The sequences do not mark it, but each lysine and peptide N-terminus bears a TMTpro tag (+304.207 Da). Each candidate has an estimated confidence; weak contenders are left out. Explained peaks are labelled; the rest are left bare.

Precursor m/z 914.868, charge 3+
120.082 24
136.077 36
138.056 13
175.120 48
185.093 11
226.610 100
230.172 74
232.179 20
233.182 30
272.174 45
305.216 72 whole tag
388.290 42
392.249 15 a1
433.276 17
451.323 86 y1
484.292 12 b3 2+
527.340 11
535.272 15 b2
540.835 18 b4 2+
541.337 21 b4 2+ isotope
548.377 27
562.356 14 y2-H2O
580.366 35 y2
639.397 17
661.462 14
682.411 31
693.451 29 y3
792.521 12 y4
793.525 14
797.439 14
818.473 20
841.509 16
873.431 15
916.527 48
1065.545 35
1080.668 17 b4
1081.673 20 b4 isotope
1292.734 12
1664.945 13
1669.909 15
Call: DDKIPVTEQTSQVIEK, fairly confident
Formula: C102[13C]21H207N23[15N]6O39; Monoisotopic mass: 2741.5633 Da; Matched intensity: 32%; Bond coverage: 7 of 15; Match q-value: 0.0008; Organism: Mus musculus; Precursor neutral mass: 2741.582 Da; Residues whose order the peaks leave open: D1-D2, P5-Q12

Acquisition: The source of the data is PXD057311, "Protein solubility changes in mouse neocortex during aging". The sample originates from Mus musculus. The sample: run type: fraction series; material: neocortex; fraction: basic pH fraction 64. The digesting enzyme was trypsin. Acquisition: HCD on Orbitrap Exploris 480.